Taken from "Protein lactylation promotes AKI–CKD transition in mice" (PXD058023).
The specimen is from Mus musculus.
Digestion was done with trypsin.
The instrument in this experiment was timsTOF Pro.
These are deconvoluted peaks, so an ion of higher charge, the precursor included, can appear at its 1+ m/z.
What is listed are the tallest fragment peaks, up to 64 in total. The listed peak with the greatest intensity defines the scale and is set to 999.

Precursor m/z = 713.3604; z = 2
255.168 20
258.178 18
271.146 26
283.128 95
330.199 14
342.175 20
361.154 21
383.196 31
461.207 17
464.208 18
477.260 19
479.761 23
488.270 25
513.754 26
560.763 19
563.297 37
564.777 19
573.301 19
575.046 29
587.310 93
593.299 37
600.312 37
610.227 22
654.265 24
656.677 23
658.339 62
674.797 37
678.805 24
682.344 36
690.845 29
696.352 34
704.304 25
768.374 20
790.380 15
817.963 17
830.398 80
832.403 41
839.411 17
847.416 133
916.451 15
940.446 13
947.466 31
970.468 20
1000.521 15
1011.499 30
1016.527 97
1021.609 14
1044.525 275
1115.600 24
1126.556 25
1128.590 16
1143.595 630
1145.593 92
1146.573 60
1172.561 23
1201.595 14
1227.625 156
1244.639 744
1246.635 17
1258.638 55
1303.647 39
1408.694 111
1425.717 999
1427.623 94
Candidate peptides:
1) RPWFAGDK(hib)VTY (prob. 0.90)
Modifications: hydroxyisobutyrylation on K8 | Explained intensity: 69% | Bond coverage: 7 of 10 | Termini: one end was not made by the enzyme | Order not shown by the fragments: R1-P2, W3-F4, G6-D7
Peak labels: 1425.72 = precursor | 1244.64 = b10 | 1143.60 = b9 | 1044.53 = b8 | 1227.63 = b10-NH3 | 1016.53 = a8 | 283.13 = y2 | 587.31 = b4 | 830.40 = b7 | 658.34 = b5 | 563.30 = b9-H2O++ | 513.75 = b8-H2O++ | 1126.56 = b9-NH3 | 1115.60 = a9 | 1172.56 = y9 | 768.37 = y6 | 839.41 = y7